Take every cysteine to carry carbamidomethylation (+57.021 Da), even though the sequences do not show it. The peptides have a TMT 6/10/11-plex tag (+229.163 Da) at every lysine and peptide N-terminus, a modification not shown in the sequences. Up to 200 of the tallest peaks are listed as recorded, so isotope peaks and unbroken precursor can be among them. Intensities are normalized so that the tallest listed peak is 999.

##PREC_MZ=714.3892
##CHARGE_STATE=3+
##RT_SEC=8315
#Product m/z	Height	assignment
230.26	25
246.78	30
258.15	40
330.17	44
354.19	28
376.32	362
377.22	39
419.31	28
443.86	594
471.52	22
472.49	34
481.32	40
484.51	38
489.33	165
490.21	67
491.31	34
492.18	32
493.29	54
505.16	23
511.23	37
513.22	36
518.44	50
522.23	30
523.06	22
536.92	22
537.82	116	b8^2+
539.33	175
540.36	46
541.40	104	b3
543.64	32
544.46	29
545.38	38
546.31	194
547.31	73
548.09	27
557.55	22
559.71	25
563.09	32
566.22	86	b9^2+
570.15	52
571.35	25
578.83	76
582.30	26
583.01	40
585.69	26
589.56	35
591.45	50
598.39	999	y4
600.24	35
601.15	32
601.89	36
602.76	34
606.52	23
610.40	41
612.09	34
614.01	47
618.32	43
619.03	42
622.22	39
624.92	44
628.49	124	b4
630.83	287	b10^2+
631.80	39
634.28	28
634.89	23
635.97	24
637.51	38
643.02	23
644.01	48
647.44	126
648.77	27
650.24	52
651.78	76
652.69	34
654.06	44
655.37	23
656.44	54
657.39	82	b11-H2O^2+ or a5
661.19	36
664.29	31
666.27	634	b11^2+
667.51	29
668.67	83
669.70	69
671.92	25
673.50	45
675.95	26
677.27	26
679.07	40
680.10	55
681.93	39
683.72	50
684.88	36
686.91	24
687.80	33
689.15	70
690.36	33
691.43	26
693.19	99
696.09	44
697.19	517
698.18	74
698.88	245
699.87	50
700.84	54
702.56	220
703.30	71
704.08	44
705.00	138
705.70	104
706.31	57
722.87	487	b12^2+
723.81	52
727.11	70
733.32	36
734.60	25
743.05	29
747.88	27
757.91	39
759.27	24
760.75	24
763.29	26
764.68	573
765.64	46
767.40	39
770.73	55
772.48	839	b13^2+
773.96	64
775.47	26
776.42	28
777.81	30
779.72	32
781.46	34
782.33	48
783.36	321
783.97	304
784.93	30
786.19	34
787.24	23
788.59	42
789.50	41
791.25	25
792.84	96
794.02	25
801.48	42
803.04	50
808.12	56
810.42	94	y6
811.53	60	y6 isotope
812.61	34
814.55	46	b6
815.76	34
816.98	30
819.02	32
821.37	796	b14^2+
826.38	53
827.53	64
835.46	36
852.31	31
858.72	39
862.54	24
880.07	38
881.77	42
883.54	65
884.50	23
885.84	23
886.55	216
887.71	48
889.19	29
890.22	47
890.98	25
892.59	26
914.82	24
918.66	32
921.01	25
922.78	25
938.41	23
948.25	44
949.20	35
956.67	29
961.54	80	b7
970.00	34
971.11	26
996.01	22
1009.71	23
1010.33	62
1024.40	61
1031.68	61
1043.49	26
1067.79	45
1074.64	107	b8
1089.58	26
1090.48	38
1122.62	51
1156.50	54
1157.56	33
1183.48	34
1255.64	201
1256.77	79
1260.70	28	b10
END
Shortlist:
1. LVVSGEM(ox)IGEALVPYYR (prob. 90%)
Modifications: oxidation on M7; Calculated mass: 2140.1441 Da; Bond coverage: 11 of 16; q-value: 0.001; Organism: Paratrimastix pyriformis; Neutral mass: 2140.146 Da; Order taken from the database: L1-V3, G5-E6, Y15-R17

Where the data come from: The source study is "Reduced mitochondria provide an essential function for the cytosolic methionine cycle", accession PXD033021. The sample was sourced from Paratrimastix pyriformis. Conditions of this sample: material: cells; tmt channels: differential centrifugation subcellular fractions (LOPIT). Proteins were digested with trypsin. Spectra from Orbitrap Fusion, fragmentation method CID. Low-resolution MS/MS; allow 0.5 m/z on fragment masses.